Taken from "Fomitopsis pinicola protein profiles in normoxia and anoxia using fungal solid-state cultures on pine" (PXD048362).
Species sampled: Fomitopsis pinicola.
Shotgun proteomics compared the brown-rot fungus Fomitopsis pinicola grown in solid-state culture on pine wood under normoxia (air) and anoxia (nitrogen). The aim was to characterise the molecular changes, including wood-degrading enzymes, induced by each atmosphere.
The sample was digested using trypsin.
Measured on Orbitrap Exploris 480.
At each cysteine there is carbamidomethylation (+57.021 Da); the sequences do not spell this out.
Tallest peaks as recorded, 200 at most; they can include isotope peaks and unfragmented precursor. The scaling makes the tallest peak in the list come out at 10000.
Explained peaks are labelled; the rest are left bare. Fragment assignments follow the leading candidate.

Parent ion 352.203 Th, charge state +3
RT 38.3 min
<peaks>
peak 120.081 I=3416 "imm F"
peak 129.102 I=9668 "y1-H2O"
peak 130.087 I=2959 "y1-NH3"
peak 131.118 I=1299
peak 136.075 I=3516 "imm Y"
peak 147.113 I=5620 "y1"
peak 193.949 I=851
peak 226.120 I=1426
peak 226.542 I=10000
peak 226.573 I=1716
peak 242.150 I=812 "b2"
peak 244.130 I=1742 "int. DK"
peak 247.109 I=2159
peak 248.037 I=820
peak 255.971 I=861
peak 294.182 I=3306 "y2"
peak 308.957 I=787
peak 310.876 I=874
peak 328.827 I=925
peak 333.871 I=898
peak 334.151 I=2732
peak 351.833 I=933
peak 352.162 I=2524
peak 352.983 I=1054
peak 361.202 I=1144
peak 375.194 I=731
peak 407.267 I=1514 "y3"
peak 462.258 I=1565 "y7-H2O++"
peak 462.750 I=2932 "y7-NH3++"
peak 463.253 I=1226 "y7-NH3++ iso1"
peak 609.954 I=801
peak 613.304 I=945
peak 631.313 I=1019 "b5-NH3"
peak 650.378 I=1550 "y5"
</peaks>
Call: IQYDKIFK [98%]
Elemental formula: C51H79N11O13
Calculated mass: 1053.5859 Da
Matched intensity: 55%
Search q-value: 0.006
From protein: Aldehyde dehydrogenase domain-containing protein (FOMPIDRAFT_1168103, S8DXK2)
Precursor neutral mass: 1053.587 Da
Stretches of unproven order: I1-Q2, D4-K5